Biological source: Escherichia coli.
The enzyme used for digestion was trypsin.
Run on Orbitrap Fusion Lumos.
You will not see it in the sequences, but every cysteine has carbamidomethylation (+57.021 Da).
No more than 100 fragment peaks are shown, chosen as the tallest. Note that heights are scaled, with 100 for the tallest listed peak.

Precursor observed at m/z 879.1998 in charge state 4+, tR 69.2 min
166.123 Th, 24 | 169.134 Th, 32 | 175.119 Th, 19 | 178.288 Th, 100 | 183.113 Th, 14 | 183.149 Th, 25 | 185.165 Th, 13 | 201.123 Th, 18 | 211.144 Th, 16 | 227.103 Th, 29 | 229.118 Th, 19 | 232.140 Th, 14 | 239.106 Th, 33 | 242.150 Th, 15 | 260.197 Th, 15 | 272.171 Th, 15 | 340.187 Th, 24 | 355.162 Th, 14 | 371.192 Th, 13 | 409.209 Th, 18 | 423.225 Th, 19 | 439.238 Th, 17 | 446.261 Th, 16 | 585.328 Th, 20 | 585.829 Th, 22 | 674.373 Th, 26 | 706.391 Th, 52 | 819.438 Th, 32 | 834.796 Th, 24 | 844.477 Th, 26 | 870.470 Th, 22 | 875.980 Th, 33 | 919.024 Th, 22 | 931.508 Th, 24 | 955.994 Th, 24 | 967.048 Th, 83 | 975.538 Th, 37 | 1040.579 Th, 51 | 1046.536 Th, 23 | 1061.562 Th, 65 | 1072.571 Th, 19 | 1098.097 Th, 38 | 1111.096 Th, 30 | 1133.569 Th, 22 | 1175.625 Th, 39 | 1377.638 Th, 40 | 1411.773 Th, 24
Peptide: KRNDILQMAVLEPELCILDESDSGLDIDALK - fairly confident
Mods: only the fixed ones; Precursor error: -1.2 ppm; Bond coverage: 14 of 30; Source protein: Probable ATP-dependent transporter SufC (sufC, P77499); Species: Escherichia coli; Neutral mass: 3512.770 Da
Explained peaks:
y3++ 166.123
y2 260.197
internal-LEP 340.187
y4 446.261
b10++ 585.328
b10++ iso1 585.829
y6 674.373
b12++ 706.391
b14++ 819.438
y8 844.477
b15++ 875.980
y9 931.508
b16++ 955.994
y10 1046.536
y11 1133.569
y13 1377.638
b12 1411.773